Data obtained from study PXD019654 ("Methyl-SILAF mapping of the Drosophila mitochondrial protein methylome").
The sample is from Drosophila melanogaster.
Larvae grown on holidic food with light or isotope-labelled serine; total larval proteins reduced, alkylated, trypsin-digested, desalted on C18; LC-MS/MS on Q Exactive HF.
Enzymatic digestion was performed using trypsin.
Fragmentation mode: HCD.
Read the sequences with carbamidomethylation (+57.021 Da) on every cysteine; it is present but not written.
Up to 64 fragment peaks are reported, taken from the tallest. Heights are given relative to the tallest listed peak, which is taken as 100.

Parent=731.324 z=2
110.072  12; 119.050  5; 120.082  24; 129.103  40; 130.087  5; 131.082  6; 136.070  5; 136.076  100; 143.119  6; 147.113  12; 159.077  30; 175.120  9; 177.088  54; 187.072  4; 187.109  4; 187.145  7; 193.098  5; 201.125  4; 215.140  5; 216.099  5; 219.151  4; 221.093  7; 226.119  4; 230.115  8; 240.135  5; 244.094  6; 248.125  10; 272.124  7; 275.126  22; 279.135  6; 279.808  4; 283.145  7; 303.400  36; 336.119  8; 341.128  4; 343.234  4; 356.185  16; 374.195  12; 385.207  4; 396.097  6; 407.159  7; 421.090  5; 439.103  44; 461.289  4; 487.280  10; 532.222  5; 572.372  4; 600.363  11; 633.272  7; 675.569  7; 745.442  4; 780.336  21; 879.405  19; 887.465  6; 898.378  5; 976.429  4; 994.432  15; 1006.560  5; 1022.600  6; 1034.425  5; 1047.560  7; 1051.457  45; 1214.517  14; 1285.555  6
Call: KQCDTFVDGYASA
Estimated confidence: almost certain, 99%
Modifications: only the fixed ones
Chemical formula: C62H92N16O23S
Explained intensity: 51%
Backbone bonds with an ion: 8 of 12
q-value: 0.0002
Protein: BcDNA.GH08312 (Sap-r, Q9Y125)
Taxon: Drosophila melanogaster
Observed mass: 1460.633 Da
Termini: one end was not made by the enzyme
Order not shown by the fragments: K1-D4, S12-A13
Peak assignments: Imm-Y 136.076, y(2)+ 177.088, b(9)+ 1051.457, y(2)-H2O+ 159.077, Imm-F 120.082, b(6)+ 780.336, b(7)+ 879.405, b(8)+ 994.432, b(10)+ 1214.517, y(3)+ 248.125, int. DGY 336.119, y(3)-H2O+ 230.115, b(5)+ 633.272, int. VDG 272.124, int. GY 221.093, int. DGYA 407.159, b(11)+ 1285.555, int. GY-CO 193.098, b(2)-NH3+ 240.135, b(9)-NH3+ 1034.425, b(4)+ 532.222, b(8)-H2O+ 976.429